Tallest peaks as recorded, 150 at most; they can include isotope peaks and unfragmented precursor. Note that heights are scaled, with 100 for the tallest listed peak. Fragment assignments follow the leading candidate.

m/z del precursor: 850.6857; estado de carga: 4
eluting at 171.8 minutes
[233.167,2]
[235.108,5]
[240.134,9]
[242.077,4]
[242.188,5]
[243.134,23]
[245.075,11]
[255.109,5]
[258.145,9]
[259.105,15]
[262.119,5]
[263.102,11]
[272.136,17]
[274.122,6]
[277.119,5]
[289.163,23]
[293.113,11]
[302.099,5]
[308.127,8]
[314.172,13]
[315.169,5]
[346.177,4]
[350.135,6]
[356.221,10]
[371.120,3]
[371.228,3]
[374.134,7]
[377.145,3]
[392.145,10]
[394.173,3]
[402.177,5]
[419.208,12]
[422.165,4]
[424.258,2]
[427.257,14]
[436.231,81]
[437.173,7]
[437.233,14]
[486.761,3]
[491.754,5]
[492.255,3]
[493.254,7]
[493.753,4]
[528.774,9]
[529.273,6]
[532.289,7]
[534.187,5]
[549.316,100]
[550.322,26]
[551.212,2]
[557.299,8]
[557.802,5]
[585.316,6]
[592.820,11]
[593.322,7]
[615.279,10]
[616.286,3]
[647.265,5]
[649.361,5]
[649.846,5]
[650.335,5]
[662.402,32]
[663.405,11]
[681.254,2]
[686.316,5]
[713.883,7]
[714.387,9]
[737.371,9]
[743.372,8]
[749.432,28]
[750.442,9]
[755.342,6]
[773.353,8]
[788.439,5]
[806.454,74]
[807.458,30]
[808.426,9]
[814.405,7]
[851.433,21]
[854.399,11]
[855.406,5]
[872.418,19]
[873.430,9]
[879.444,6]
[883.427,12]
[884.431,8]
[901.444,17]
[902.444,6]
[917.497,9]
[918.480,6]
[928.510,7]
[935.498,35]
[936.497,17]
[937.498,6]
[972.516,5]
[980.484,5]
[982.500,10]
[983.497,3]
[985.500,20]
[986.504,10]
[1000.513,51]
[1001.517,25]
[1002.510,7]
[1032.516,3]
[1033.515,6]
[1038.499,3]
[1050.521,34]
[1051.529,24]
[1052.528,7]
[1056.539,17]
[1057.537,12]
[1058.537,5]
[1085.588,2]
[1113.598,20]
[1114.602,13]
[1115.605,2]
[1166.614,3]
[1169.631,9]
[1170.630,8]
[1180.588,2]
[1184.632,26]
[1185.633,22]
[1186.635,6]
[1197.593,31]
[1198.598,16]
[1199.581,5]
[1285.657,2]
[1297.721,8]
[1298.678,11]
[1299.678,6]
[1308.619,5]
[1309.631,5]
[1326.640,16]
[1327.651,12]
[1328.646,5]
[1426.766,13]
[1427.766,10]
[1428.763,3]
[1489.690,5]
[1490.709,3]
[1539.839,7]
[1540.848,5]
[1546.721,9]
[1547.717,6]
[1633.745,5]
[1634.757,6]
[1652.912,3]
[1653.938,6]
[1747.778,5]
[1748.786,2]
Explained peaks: 289.163 y2 +NR, 436.231 y3 +F, 549.316 y4 +I, 662.402 y5 +I, 749.432 y6 +S, 806.454 y7 +G, 935.498 y8 +E, 1050.521 y9 +D, 1197.593 y10 +F, 1326.640 y11 +E, 1489.690 y12 +Y, 1546.721 y13 +G, 1633.745 y14 +S, 1747.778 y15 +N, 424.258 b4, 743.372 b7 +FGD, 814.405 b8 +A, 901.444 b9 +S, 1000.513 b10 +V, 1113.598 b11 +I, 557.299 b11 2+, 1184.632 b12 +A, 592.820 b12 2+, 1297.721 b13 +L, 649.361 b13 2+, 1426.766 b14 +E, 713.883 b14 2+, 1539.839 b15 +L, 1652.912 b16 +L, 272.136 y2-NH3, 419.208 y3-NH3, 532.289 y4-NH3, 788.439 y7-H2O, 918.480 y8-NH3, 1032.516 y9-H2O, 1308.619 y11-H2O, 883.427 b9-H2O, 982.500 b10-H2O, 491.754 b10-H2O 2+, 1166.614 b12-H2O, 972.516 a10, 235.108 int. FD-CO, 240.134 int. ASV-H2O, 243.134 int. LE, 245.075 int. DE, 258.145 int. ASV, 259.105 int. NSG, 262.119 int. FN, 263.102 int. FD, 277.119 int. EF, 293.113 int. YE, 302.099 int. DEG, 308.127 int. SGY, 314.172 int. ALE, 315.169 int. LNS, 346.177 int. PTF, 350.135 int. GYE, 356.221 int. LEL, 371.228 int. ASVI, 374.134 int. EFD-H2O, 392.145 int. EFD, 422.165 int. NSGY, 427.257 int. IALE, 615.279 int. PPTFGD, 437.233 y3 isotope, 492.255 b10-H2O 2+ isotope, 550.322 y4 isotope, 557.802 b11 2+ isotope, 593.322 b12 2+ isotope, 616.286 int. PPTFGD isotope, 663.405 y5 isotope, 714.387 b14 2+ isotope, 750.442 y6 isotope, 807.458 y7 isotope, 884.431 b9-H2O isotope, 902.444 b9 isotope, 936.497 y8 isotope, 937.498 y8 2nd isotope, 983.497 b10-H2O isotope, 1001.517 b10 isotope, 1051.529 y9 isotope, 1052.528 y9 2nd isotope, 1114.602 b11 isotope, 1115.605 b11 2nd isotope, 1185.633 b12 isotope, 1186.635 b12 2nd isotope, 1198.598 y10 isotope, 1309.631 y11-H2O isotope, 1327.651 y11 isotope, 1328.646 y11 2nd isotope, 1427.766 b14 isotope, 1428.763 b14 2nd isotope, 1540.848 b15 isotope, 1547.717 y13 isotope, 1634.757 y14 isotope, 1748.786 y15 isotope
Interpretation: KPPTFGDASVIALELLNSGYEFDEGSIIFNR
ID confidence: 99%
Modifications: none | Molecular formula: C155H235N37O49 | Theoretical neutral mass: 3398.7034 Da | Backbone bonds with an ion: 24 of 30 | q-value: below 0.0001 | Source protein: ATP synthase subunit gamma (ATP5F1C, A0ABI7YGW2) | Order not shown by the fragments: K1-T4, F5-D7, N30-R31

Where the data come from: The specimen is from Felis catus. Resource study building a PeptideAtlas of the domestic cat proteome from immortalized feline cell lines, several tissues and serum using DDA proteomics. Tissues come from a single healthy cat, acquired as technical replicate runs; the aim is identification coverage, not comparison between groups. Conditions of this sample: material: brain tissue; health: healthy. Proteins were digested with trypsin. Fragment spectra were generated by HCD and measured on Q Exactive HF.